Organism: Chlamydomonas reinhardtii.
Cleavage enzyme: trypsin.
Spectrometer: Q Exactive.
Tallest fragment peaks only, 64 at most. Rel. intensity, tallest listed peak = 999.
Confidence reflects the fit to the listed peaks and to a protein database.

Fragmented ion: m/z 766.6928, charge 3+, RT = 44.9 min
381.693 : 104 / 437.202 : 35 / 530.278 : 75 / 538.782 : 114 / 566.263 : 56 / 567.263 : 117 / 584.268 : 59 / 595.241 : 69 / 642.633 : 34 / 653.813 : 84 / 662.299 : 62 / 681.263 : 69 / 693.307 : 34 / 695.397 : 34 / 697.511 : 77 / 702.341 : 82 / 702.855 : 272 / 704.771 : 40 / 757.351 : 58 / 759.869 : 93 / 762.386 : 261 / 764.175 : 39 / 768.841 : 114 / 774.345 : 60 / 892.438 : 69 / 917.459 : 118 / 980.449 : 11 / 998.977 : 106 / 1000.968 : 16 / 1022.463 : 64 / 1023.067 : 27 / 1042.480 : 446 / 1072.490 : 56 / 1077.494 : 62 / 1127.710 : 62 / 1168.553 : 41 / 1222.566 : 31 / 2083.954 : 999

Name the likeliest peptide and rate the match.
DVSYDLSDPTKWEPVFEDR
Match confidence: 0.99

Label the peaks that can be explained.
{"381.693": "y6++", "437.202": "y7-H2O++", "566.263": "y4", "653.813": "y10++", "693.307": "b6", "702.341": "y11++", "759.869": "y12++", "762.386": "y6", "768.841": "b13++", "998.977": "y16++", "1042.480": "y17++", "1077.494": "y8", "2083.954": "y17"}

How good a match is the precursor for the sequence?
Using the theoretical m/z of 766.6902, one obtains an error of +3.4 ppm.